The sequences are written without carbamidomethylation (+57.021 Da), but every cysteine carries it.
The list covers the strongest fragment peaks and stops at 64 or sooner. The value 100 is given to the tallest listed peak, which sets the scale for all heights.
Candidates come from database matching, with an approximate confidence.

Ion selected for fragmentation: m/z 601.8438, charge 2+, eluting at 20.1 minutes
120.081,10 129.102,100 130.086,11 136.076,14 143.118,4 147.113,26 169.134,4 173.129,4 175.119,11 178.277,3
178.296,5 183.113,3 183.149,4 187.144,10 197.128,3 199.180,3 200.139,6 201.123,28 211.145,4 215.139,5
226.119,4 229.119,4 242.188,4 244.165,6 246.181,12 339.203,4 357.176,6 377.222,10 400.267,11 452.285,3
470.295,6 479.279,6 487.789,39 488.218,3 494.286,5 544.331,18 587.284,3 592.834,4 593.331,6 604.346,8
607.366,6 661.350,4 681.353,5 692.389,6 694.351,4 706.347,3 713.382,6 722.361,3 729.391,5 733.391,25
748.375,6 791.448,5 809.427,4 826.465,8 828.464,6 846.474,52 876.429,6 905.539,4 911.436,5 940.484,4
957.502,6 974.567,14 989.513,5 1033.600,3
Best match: DLKLENIMVK [very strong]
Mods: none | Molecular formula: C53H95N13O16S | Monoisotopic mass: 1201.6740 Da | Bonds covered: 9 of 9 | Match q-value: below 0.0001 | Source protein: Serine/threonine-protein kinase 33 (Stk33, Q924X7) | Residues: 233-242 | Organism: Mus musculus | Order not shown by the fragments: none
Matched peaks:
- y1, 147.11
- y2, 246.18
- y3, 377.22
- y5, 604.35
- y6, 733.39
- y7, 846.47
- y8, 974.57
- y8 2+, 487.79
- y9 2+, 544.33
- b2, 229.12
- b4, 470.30
- b6, 713.38
- b7, 826.47
- b8, 957.50
- y1-H2O, 129.10
- y1-NH3, 130.09
- y7-H2O, 828.46
- y8-NH3 2+, 479.28
- b3-H2O, 339.20
- b4-H2O, 452.29
- b8-NH3, 940.48
- a2, 201.12
- precursor-H2O 2+, 592.83
- precursor-NH3 2+, 593.33
- int LK, 242.19
- int LEN, 357.18
- int ENIM, 488.22

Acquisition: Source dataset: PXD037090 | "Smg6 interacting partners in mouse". Taxonomy: Mus musculus. Sample conditions: material: chromatoid body from testis; genotype: control (Smg6 floxed, Ngn3-Cre negative); extract: DDX4 immunoprecipitation (chromatoid body isolation). Protein cleavage by trypsin. Instrument: LTQ Orbitrap Elite (fragmentation by HCD).